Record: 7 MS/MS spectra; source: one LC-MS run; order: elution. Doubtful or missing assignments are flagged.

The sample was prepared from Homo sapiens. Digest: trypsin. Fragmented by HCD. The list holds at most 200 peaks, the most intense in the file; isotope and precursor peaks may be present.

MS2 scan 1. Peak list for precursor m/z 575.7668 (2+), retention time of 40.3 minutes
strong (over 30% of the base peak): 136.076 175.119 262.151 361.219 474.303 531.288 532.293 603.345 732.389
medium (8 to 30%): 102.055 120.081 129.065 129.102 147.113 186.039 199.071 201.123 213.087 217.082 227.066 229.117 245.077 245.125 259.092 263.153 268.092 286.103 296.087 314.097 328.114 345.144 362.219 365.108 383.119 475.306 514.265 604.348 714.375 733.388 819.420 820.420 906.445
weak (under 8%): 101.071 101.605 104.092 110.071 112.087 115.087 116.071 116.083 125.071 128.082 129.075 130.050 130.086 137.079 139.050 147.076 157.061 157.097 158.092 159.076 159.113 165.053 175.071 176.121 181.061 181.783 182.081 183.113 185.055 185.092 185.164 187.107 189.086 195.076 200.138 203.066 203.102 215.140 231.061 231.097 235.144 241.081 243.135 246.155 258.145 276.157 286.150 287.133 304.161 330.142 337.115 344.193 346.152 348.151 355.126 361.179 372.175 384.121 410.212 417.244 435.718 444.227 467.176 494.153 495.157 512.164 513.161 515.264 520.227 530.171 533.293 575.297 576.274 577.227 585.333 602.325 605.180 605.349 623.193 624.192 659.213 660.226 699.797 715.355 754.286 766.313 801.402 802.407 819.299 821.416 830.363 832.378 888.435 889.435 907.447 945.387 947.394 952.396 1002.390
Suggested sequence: EN[Deamidated]SSEELVSR (prob. 0.99)
Share of listed intensity explained: 42%
Order not fixed by the main ion series: E1-N2
Assignments: 262.15 (y2+); 603.35 (y5+); 175.12 (y1+); 474.30 (y4+); 361.22 (y3+); 732.39 (y6+); 819.42 (y7+); 604.35 (y5+ iso1); 820.42 (y7+ iso1); 102.06 (a1+); 227.07 (b2-H2O+); 733.39 (y6+ iso1); 217.08 (a2+); 314.10 (b3-H2O+); 906.45 (y8+); 475.31 (y4+ iso1); 362.22 (y3+ iso1); 245.08 (b2+); 245.13 (y2-NH3+); 714.38 (y6-H2O+); 263.15 (y2+ iso1); 659.21 (b6-H2O+); 907.45 (y8+ iso1); 585.33 (y5-H2O+); 158.09 (y1-NH3+); 801.40 (y7-H2O+); 821.42 (y7+ iso2); 802.41 (y7-H2O+ iso1); 372.18 (int(EEL)); 112.09 (imm(R-NH3)); 888.44 (y8-H2O+); 530.17 (b5-H2O+); 605.35 (y5+ iso2); 344.19 (y3-NH3+); 176.12 (y1+ iso1); 715.36 (y6-NH3+); 889.44 (y8-H2O+ iso1); 410.21 (y7++)

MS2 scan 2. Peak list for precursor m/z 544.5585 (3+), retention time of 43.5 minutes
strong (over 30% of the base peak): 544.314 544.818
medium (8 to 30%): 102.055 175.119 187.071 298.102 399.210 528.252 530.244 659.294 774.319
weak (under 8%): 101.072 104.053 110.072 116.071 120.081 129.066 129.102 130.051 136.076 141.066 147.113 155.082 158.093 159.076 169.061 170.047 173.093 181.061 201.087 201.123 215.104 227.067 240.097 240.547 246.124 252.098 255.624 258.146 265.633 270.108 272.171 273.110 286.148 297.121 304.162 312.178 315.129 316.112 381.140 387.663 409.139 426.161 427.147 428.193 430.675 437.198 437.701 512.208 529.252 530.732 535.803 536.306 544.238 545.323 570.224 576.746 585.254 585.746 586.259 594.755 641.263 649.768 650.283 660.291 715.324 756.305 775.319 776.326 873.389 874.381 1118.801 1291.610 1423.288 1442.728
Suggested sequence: ENAEQ[Deamidated]GEVDMESHR (prob. 0.60); or EN[Deamidated]AEQGEVDMESHR (prob. 0.35)
Localization is not certain.
Assignments (best match): 774.32 (y6+); 175.12 (y1+); 659.29 (y5+); 399.21 (y3+); 528.25 (y4+); 298.10 (b3-NH3+); 102.06 (a1+); 187.07 (int(Q[Deamidated]G)); 775.32 (y6+ iso1); 585.75 (y10-H2O++); 873.39 (y7+); 437.20 (y7++); 387.66 (y6++); 159.08 (int(Q[Deamidated]G-CO)); 427.15 (b4-NH3+); 227.07 (b2-NH3+); 110.07 (imm(H)); 158.09 (y1-NH3+); 660.29 (y5+ iso1); 104.05 (imm(M)); 594.76 (y10++); 437.70 (y7++ iso1); 776.33 (y6+ iso2); 315.13 (b3+); 428.19 (y7-H2O++); 215.10 (int(VD)); 529.25 (y4+ iso1); 426.16 (b4-H2O+); 756.31 (y6-H2O+); 297.12 (b3-H2O+); 201.09 (int(AE)); 255.62 (y4-H2O++); 312.18 (y2+); 316.11 (int(EQ[Deamidated]G)); 173.09 (int(AE-CO))

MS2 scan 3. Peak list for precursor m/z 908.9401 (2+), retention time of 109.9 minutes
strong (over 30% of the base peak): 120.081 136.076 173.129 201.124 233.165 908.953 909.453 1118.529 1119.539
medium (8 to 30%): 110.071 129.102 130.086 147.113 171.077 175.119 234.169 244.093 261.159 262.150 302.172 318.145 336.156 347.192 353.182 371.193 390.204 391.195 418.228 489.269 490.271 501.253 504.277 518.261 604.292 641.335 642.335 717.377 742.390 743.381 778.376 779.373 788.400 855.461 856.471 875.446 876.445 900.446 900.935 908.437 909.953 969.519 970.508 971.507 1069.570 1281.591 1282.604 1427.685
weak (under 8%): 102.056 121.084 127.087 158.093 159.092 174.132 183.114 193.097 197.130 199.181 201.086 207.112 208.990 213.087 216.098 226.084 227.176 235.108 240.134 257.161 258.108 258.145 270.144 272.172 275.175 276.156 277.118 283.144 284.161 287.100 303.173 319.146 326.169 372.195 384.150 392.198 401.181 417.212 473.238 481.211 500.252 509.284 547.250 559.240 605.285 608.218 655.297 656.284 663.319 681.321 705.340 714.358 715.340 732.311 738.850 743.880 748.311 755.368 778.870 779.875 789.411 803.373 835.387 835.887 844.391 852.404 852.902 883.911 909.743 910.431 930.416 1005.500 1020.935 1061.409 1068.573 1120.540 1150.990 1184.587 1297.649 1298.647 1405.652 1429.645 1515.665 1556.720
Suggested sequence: TVTSFYN[Deamidated]QSAIDAAAEK (prob. 0.60); or TVTSFYNQ[Deamidated]SAIDAAAEK (prob. 0.30)
Localization is not certain.
Assignments (best match): 173.13 (a2+); 201.12 (b2+); 120.08 (imm(F)); 1119.54 (y11+ iso1); 1118.53 (y11+); 136.08 (imm(Y)); 875.45 (y9+); 1281.59 (y12+); 1282.60 (y12+ iso1); 489.27 (y5+); 147.11 (y1+); 318.15 (int(TSF-H2O)); 876.45 (y9+ iso1); 129.10 (y1-H2O+); 604.29 (y6+); 371.19 (b4-H2O+); 302.17 (b3+); 518.26 (b5-H2O+); 347.19 (y3+); 418.23 (y4+); 130.09 (y1-NH3+); 244.09 (int(N[Deamidated]Q)); 336.16 (int(TSF)); 717.38 (y7+); 490.27 (y5+ iso1); 258.15 (y2-H2O+); 276.16 (y2+); 303.17 (b3+ iso1); 284.16 (b3-H2O+); 258.11 (int(DAA)); 102.06 (imm(E)); 372.20 (b4-H2O+ iso1); 121.08 (imm(F) iso1); 183.11 (b2-H2O+); 216.10 (int(QS)); 207.11 (int(SF-CO)); 681.32 (b6-H2O+); 1120.54 (y11+ iso2); 201.09 (int(AE)); 174.13 (a2+ iso1); 319.15 (int(TSF-H2O) iso1); 235.11 (int(SF))
Looks chimeric with: LFEENDVNLTHIESR/2 at m/z 908.45, with 175.12 (y1+); 261.16 (b2+); 262.15 (y2+); 390.20 (b3+); 391.20 (y3+); 504.28 (y4+); 641.34 (y5+); 748.31 (b6+); 1068.57 (y9+); 1297.65 (y11+)

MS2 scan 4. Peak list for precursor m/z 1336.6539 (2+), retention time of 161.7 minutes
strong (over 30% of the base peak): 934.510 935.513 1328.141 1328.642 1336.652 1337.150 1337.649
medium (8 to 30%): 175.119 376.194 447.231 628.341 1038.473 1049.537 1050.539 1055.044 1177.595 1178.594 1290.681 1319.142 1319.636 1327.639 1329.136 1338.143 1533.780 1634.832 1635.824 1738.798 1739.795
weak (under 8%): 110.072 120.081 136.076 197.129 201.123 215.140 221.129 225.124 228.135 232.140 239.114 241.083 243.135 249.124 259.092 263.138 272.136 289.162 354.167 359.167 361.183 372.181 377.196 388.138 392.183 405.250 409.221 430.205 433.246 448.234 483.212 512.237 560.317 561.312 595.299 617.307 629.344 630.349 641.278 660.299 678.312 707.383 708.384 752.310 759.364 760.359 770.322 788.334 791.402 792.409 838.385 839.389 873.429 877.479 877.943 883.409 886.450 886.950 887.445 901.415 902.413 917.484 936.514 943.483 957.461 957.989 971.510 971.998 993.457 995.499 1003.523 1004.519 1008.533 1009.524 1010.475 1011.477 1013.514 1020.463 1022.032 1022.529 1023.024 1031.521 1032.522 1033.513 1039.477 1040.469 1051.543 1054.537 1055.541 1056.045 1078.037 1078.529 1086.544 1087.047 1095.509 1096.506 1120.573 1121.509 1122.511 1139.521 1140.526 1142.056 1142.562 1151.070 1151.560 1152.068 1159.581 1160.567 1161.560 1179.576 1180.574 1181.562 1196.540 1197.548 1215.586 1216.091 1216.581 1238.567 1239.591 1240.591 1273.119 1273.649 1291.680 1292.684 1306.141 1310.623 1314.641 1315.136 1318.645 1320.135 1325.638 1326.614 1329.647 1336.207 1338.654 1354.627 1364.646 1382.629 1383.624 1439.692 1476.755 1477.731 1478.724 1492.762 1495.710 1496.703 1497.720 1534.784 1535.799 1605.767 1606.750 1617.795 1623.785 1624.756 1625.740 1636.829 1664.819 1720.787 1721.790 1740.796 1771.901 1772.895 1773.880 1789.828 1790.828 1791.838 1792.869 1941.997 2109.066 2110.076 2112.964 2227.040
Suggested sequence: ELEEETGLHTGWIQN[Deamidated]GGLFIASNR (prob. 0.99)
Share of listed intensity explained: 81%
Order not fixed by the main ion series: E1-L2, G17-L18
Assignments: 1337.15 (parent++ iso1); 934.51 (y9+); 1337.65 (parent++ iso2); 1336.65 (parent++); 1328.14 (parent-H2O++ iso1); 935.51 (y9+ iso1); 1328.64 (parent-H2O++ iso2); 1327.64 (parent-H2O++); 1049.54 (y10+); 1338.14 (parent++ iso3); 447.23 (y4+); 1738.80 (b15+); 1329.14 (parent-H2O++ iso3); 1739.80 (b15+ iso1); 1050.54 (y10+ iso1); 1177.60 (y11+); 1038.47 (b9+); 175.12 (y1+); 1634.83 (y15+); 1533.78 (y14+); 1635.82 (y15+ iso1); 376.19 (y3+); 1290.68 (y12+); 1178.59 (y11+ iso1); 1534.78 (y14+ iso1); 936.51 (y9+ iso2); 1771.90 (y16+); 1139.52 (b10+); 886.45 (y16++); 707.38 (y6+); 1772.90 (y16+ iso1); 1039.48 (b9+ iso1); 886.95 (y16++ iso1); 1623.79 (b14+); 560.32 (y5+); 877.48 (y8+); 110.07 (imm(H)); 1022.53 (y19++ iso1); 1721.79 (b15-H2O+ iso1); 1740.80 (b15+ iso2); 1382.63 (b12+); 1495.71 (b13+); 1720.79 (b15-H2O+); 259.09 (int(EE)); 1140.53 (b10+ iso1); 1291.68 (y12+ iso1); 1496.70 (b13+ iso1); 1022.03 (y19++); 788.33 (b7+); 1160.57 (y11-NH3+); 1020.46 (b9-H2O+); 770.32 (b7-H2O+); 1535.80 (y14+ iso2); 1121.51 (b10-H2O+); 1476.76 (y13+); 1032.52 (y10-NH3+); 289.16 (y2+); 901.42 (b8+); 1636.83 (y15+ iso2); 1031.52 (y10-H2O+); 448.23 (y4+ iso1); 1383.62 (b12+ iso1); 241.08 (int(EE-H2O)); 971.51 (y18++); 215.14 (a2+); 1605.77 (b14-H2O+); 1010.48 (a9+); 1023.02 (y19++ iso2); 887.45 (y16++ iso2); 1051.54 (y10+ iso2); 1087.05 (y20++ iso1); 877.94 (y16-NH3++); 1151.07 (y21++); 917.48 (y9-NH3+); 1215.59 (y22++); 1078.04 (y20-NH3++); 883.41 (b8-H2O+); 708.38 (y6+ iso1); 388.14 (int(EEE)); 239.11 (int(HT)); 430.21 (y4-NH3+); 1086.54 (y20++); 1196.54 (b11+); 1606.75 (b14-NH3+); 1292.68 (y12+ iso2); 1011.48 (a9+ iso1); 354.17 (b3-H2O+); 483.21 (b4-H2O+); 1161.56 (y11-NH3+ iso1); 120.08 (imm(F)); 1216.09 (y22++ iso1); 1013.51 (y19-NH3++); 1497.72 (b13+ iso2); 409.22 (int(TGLH)); 372.18 (b3+); 243.14 (b2+); 1354.63 (a12+); 1617.80 (y15-NH3+); 1142.56 (y21-H2O++ iso1); 1159.58 (y11-H2O+); 359.17 (y3-NH3+); 1142.06 (y21-H2O++); 377.20 (y3+ iso1); 1942.00 (y18+); 1197.55 (b11+ iso1); 225.12 (b2-H2O+); 1122.51 (b10-H2O+ iso1); 902.41 (b8+ iso1); 272.14 (y2-NH3+); 1273.65 (y12-NH3+); 228.14 (int(GGL)); 2112.96 (b19+)

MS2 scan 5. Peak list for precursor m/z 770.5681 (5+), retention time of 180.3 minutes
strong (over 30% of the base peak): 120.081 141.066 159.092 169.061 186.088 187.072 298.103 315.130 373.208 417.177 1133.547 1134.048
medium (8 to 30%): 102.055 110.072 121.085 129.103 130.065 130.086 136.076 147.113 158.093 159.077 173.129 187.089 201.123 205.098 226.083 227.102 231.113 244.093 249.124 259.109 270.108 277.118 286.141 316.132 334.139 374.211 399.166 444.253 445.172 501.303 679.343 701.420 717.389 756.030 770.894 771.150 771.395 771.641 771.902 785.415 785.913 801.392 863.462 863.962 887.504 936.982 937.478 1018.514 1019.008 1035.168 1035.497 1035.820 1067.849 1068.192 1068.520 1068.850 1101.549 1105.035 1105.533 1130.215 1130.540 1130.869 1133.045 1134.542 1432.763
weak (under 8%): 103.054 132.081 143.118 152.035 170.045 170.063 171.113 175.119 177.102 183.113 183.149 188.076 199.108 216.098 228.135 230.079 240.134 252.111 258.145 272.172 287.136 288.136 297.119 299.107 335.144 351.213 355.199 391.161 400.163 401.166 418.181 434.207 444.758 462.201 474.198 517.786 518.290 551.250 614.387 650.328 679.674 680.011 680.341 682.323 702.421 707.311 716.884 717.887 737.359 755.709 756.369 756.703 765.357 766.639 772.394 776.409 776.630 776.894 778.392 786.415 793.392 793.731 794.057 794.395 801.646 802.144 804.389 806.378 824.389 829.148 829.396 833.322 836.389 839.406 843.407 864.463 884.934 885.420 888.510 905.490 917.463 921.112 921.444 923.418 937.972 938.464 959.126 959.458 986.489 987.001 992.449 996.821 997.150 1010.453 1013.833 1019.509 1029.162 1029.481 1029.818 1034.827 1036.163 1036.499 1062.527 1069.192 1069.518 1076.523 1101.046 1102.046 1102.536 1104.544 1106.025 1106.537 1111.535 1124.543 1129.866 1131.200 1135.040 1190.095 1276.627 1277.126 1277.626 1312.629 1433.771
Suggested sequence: ANEFGEVDLNHASSLGGDYM[Oxidation]GVHPMGLFWSLKPEK (prob. 0.99)
Share of listed intensity explained: 71%
Order not fixed by the main ion series: A1-N2, G5-E6, D8-A12, G17-D18, G21-V22, P24-L27, P33-E34
Assignments: 186.09 (b2+); 120.08 (imm(F)); 373.21 (y3+); 315.13 (b3+); 187.07 (int(GE)); 169.06 (b2-NH3+); 1133.55 (y20++ iso1); 141.07 (int(AS-H2O)); 159.09 (imm(W)); 298.10 (b3-NH3+); 1134.05 (y20++ iso2); 129.10 (y1-H2O+); 1068.19 (y29+++ iso1); 110.07 (imm(H)); 1133.05 (y20++); 136.08 (imm(Y)); 1035.50 (y28+++ iso2); 249.12 (int(EF-CO)); 159.08 (int(AS)); 701.42 (y6+); 1035.17 (y28+++ iso1); 102.06 (imm(E)); 1068.52 (y29+++ iso2); 205.10 (int(FG)); 445.17 (b4-NH3+); 334.14 (int(EFG)); 244.09 (int(NE)); 201.12 (int(SL)); 863.96 (y15++ iso1); 1134.54 (y20++ iso3); 147.11 (y1+); 173.13 (int(SL-CO)); 374.21 (y3+ iso1); 937.48 (y16++ iso1); 863.46 (y15++); 887.50 (y7+); 1101.55 (y20-CH4SO++ iso1); 501.30 (y4+); 316.13 (int(EFG-H2O)); 259.11 (int(EF-H2O)); 158.09 (a2+); 1019.01 (y17++ iso1); 1068.85 (y29+++ iso3); 121.09 (imm(F) iso1); 286.14 (int(GEV)); 226.08 (int(NE-H2O)); 785.42 (y13++); 187.09 (b2+ iso1); 1018.51 (y17++); 227.10 (int(PE)); 130.09 (y1-NH3+); 936.98 (y16++); 785.91 (y13++ iso1); 1432.76 (y12+); 679.34 (y17+++); 277.12 (int(EF)); 1067.85 (y29+++); 444.25 (y7++); 717.39 (y12++ iso1); 1433.77 (y12+ iso1); 702.42 (y6+ iso1); 1104.54 (y19++); 716.88 (y12++); 776.89 (y13-NH3++); 216.10 (int(NE-CO)); 614.39 (y5+); 355.20 (y3-H2O+); 1101.05 (y20-CH4SO++); 888.51 (y7+ iso1); 1034.83 (y28+++); 177.10 (int(FG-CO)); 462.20 (b4+); 143.12 (int(LG-CO)); 171.11 (int(LG)); 230.08 (int(GGD)); 299.11 (b3-NH3+ iso1); 391.16 (int(NEF)); 258.15 (y2-H2O+); 1277.13 (y23++ iso1); 755.71 (y20+++); 1102.05 (y20-CH4SO++ iso2); 1019.51 (y17++ iso2); 1277.63 (y23++ iso2); 679.67 (y17+++ iso1); 1124.54 (y20-NH3++); 793.73 (y21+++ iso1); 199.11 (int(PE-CO)); 793.39 (y21+++); 680.01 (y17+++ iso2); 252.11 (int(NH)); 287.14 (a3+); 717.89 (y12++ iso2); 864.46 (y15++ iso2); 401.17 (int(GEVD)); 937.97 (y16++ iso2); 776.41 (y13-H2O++); 335.14 (int(EFG) iso1); 1276.63 (y23++); 444.76 (y7++ iso1); 351.21 (y6++); 183.11 (int(SL-H2O)); 786.42 (y13++ iso2); 188.08 (int(GE) iso1); 517.79 (y8++); 1129.87 (y31+++); 297.12 (b3-H2O+); 680.34 (y17+++ iso3); 170.06 (b2-NH3+ iso1); 228.14 (int(LN))

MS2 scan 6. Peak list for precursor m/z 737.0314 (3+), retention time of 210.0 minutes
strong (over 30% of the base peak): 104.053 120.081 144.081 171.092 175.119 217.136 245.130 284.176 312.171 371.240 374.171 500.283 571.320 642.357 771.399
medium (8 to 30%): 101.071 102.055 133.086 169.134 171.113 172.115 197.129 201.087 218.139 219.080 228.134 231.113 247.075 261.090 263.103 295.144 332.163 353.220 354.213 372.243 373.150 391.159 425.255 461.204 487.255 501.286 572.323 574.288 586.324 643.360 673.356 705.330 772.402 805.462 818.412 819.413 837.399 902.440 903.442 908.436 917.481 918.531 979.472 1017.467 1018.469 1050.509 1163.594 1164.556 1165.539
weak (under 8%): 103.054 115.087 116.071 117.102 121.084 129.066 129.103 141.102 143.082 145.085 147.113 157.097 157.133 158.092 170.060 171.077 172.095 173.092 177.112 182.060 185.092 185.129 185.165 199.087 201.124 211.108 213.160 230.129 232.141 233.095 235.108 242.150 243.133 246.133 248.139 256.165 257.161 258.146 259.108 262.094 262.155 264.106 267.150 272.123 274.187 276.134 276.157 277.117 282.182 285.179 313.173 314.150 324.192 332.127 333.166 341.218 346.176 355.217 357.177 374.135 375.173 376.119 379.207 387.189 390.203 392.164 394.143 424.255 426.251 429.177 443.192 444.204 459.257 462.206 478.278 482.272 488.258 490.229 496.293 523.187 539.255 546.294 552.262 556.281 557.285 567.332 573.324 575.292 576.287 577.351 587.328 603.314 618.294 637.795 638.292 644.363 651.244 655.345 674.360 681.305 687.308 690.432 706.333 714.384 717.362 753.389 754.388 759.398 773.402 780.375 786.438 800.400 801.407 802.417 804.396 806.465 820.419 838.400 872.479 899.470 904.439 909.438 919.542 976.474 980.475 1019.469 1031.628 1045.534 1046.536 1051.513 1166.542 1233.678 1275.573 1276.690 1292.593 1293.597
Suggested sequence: MLSPFELVQFDMEAAEPVR (prob. 0.99)
Share of listed intensity explained: 64%
Order not fixed by the main ion series: M1-L2, P4-F5
Assignments: 371.24 (y3+); 642.36 (y6+); 217.14 (a2+); 120.08 (imm(F)); 571.32 (y5+); 245.13 (b2+); 175.12 (y1+); 771.40 (y7+); 104.05 (imm(M)); 500.28 (y4+); 374.17 (int(PFE)); 643.36 (y6+ iso1); 902.44 (y8+); 228.13 (int(VQ)); 487.26 (int(PFEL)); 354.21 (y3-NH3+); 332.16 (b3+); 1017.47 (y9+); 261.09 (int(ME)); 372.24 (y3+ iso1); 572.32 (y5+ iso1); 772.40 (y7+ iso1); 391.16 (int(QFD)); 263.10 (int(FD)); 818.41 (b7+); 705.33 (b6+); 101.07 (imm(Q)); 102.06 (imm(E)); 219.08 (int(DM-CO)); 197.13 (int(PV)); 1018.47 (y9+ iso1); 461.20 (int(SPFE)); 903.44 (y8+ iso1); 201.09 (int(EA)); 218.14 (a2+ iso1); 501.29 (y4+ iso1); 247.08 (int(DM)); 169.13 (int(PV-CO)); 586.32 (int(PFELV)); 917.48 (b8+); 819.41 (b7+ iso1); 375.17 (int(PFE) iso1); 259.11 (int(FE-H2O)); 637.80 (y11-H2O++); 800.40 (b7-H2O+); 482.27 (y4-H2O+); 233.10 (int(ME-CO)); 706.33 (b6+ iso1); 277.12 (int(FE)); 246.13 (b2+ iso1); 801.41 (b7-H2O+ iso1); 314.15 (b3-H2O+); 376.12 (int(DME)); 638.29 (y11-H2O++ iso1); 488.26 (int(PFEL) iso1); 143.08 (int(AA)); 185.17 (int(LV-CO)); 276.13 (int(QF)); 332.13 (int(MEA)); 115.09 (int(AA-CO)); 644.36 (y6+ iso2); 1292.59 (y11+); 121.08 (imm(F) iso1); 213.16 (int(LV)); 773.40 (y7+ iso2); 753.39 (y7-H2O+); 341.22 (int(LVQ)); 490.23 (int(VQFD)); 248.14 (int(QF-CO)); 185.09 (int(SP)); 714.38 (int(PFELVQ)); 201.12 (int(LS)); 1293.60 (y11+ iso1); 904.44 (y8+ iso2); 243.13 (int(EL)); 355.22 (y3-NH3+ iso1); 587.33 (int(PFELV) iso1); 158.09 (y1-NH3+); 1045.53 (b9+); 173.09 (int(EA-CO)); 333.17 (b3+ iso1); 899.47 (b8-H2O+); 235.11 (int(FD-CO)); 257.16 (y2-NH3+); 1019.47 (y9+ iso2); 573.32 (y5+ iso2); 390.20 (int(FEL)); 157.10 (int(SP-CO)); 394.14 (int(FDM)); 272.12 (int(EAA)); 392.16 (int(QFD) iso1); 462.21 (int(SPFE) iso1); 274.19 (y2+); 576.29 (b5+); 1046.54 (b9+ iso1); 523.19 (int(FDME)); 820.42 (b7+ iso2); 264.11 (int(FD) iso1); 262.09 (int(ME) iso1); 1275.57 (y11-NH3+); 754.39 (y7-H2O+ iso1); 802.42 (b7-H2O+ iso2)

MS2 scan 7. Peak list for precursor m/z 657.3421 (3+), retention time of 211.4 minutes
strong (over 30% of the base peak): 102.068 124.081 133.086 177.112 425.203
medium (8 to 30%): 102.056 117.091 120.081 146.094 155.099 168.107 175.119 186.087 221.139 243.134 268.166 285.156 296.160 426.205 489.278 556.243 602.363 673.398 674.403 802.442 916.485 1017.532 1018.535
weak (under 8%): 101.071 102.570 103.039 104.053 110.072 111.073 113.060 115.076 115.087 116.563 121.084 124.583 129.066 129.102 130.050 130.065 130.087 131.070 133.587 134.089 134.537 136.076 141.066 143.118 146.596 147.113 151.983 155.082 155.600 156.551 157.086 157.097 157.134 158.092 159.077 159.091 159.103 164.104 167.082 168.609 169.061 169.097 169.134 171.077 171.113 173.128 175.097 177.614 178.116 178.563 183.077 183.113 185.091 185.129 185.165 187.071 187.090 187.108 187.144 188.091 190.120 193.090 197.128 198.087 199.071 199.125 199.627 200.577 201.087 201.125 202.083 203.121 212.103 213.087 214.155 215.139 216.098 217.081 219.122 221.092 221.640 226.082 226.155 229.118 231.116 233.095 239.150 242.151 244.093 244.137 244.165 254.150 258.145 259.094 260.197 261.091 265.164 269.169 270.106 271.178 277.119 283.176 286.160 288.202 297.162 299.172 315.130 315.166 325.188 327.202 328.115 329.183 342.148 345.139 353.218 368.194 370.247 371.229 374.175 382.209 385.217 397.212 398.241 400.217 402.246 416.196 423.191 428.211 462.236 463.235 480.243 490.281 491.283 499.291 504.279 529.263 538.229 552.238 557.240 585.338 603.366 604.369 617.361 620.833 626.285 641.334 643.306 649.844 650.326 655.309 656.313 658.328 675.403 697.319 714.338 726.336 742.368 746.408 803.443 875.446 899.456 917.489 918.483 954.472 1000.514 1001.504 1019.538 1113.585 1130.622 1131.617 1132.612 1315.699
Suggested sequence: [Gln->pyro-Glu]-QALEMVGQITNEALSNIR (prob. 0.99)
Share of listed intensity explained: 37%
Order not fixed by the main ion series: Q1-A2, G7-Q8
Assignments: 425.20 (b4+); 489.28 (y4+); 673.40 (y6+); 296.16 (b3+); 602.36 (y5+); 1017.53 (y9+); 916.49 (y8+); 175.12 (y1+); 102.06 (imm(E)); 556.24 (b5+); 268.17 (a3+); 1018.54 (y9+ iso1); 426.21 (b4+ iso1); 802.44 (y7+); 674.40 (y6+ iso1); 285.16 (int(VGQ)); 603.37 (y5+ iso1); 917.49 (y8+ iso1); 490.28 (y4+ iso1); 402.25 (y3+); 101.07 (imm(Q)); 374.18 (int(LEM)); 288.20 (y2+); 1130.62 (y10+); 803.44 (y7+ iso1); 299.17 (int(GQI)); 297.16 (b3+ iso1); 1131.62 (y10+ iso1); 655.31 (b6+); 1019.54 (y9+ iso2); 400.22 (int(GQIT)); 104.05 (imm(M)); 1000.51 (y9-NH3+); 416.20 (int(MVGQ)); 345.14 (int(TNE)); 538.23 (b5-H2O+); 315.13 (int(NEA)); 899.46 (y8-NH3+); 271.18 (y2-NH3+); 183.08 (b2+); 604.37 (y5+ iso2); 675.40 (y6+ iso2); 620.83 (y11-H2O++); 158.09 (y1-NH3+); 491.28 (y4+ iso2); 1113.59 (y10-NH3+); 585.34 (y5-NH3+); 398.24 (int(VGQI)); 1132.61 (y10+ iso2); 155.08 (a2+); 385.22 (y3-NH3+); 269.17 (a3+ iso1); 656.31 (b6+ iso1); 315.17 (int(LSN)); 1315.70 (y12+); 286.16 (int(VGQ) iso1); 649.84 (y12-NH3++); 428.21 (int(NEAL)); 329.18 (int(ITN))